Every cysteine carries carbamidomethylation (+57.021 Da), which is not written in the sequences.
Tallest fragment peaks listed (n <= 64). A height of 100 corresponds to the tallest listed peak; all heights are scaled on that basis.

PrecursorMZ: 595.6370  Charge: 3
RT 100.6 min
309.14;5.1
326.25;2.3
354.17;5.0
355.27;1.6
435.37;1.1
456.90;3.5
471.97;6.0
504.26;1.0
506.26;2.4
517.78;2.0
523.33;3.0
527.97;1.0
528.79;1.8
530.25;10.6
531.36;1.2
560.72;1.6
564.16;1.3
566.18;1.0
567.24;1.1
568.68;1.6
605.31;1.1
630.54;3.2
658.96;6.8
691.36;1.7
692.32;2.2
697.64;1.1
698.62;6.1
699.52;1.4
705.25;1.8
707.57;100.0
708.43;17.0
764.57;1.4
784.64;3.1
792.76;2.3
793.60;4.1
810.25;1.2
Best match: EAGNPGSLFGYSVALHR[Label:13C(6)15N(4)]
Probability: 99%
Runners-up: none
Elemental formula: C73[13C]6H119N19[15N]4O24
Calculated mass: 1783.8881 Da
Mass error: +0.6 ppm
Intensity explained: 60%
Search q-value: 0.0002
Observed mass: 1783.889 Da
Fragment matches:
- y4, 506.26
- y6, 692.32
- y9(2+), 530.25
- y11(2+), 630.54
- y12(2+), 658.96
- y13(2+), 707.57

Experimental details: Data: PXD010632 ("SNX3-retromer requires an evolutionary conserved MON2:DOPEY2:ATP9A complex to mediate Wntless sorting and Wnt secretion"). The sample originates from Homo sapiens. The sample: strain: RPE-1; material: cell lysate; extract: GFP nanotrap immunoprecipitation; silac channels: GFP (light), GFP-SNX3 (medium), GFP-SNX12 (heavy). The digesting enzyme was trypsin. Fragmentation by CID; spectra measured on LTQ Orbitrap Velos. Fragment tolerance: 0.5 m/z.